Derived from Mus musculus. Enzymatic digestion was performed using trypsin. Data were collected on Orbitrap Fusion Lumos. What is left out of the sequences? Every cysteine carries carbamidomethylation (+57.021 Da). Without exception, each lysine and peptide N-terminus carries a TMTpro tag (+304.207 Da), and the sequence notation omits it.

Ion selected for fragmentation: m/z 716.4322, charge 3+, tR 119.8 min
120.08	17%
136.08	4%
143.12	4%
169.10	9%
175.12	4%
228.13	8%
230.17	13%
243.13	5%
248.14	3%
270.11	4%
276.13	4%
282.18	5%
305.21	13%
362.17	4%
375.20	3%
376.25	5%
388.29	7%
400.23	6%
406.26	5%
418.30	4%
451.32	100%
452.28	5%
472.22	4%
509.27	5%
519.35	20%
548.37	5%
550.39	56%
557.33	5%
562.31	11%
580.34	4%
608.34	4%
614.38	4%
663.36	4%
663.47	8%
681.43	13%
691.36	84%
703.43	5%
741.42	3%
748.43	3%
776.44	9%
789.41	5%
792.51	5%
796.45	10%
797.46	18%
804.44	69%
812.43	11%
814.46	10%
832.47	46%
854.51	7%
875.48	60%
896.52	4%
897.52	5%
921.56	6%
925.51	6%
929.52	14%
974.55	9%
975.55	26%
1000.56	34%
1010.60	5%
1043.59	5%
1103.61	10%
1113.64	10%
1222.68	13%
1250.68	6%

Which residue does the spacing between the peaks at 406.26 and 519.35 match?
The residue mass of leucine or isoleucine (L/I) is 113.08, which matches the gap of 113.09.

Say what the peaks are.
y1 +K	451.32
y2 +V	550.39
y3 +L	663.47
y4 +E	792.51
y5 +E	921.56
b1 +T	406.26
b2 +L	519.35
b4 +PS	703.43
b5 +E	832.47
b6 +P	929.52
b7 +A	1000.56
b8 +L	1113.64
b5-H2O	814.46
internal PAL	282.18
cleaved tag	305.21

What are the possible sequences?
TLPSEPALLEELVK (confidence 99%)

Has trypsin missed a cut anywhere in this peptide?
None were missed.

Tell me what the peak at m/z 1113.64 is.
Ion b8 is the peak at m/z 1113.64: the first 8 residues (TLPSEPAL), charge 1+.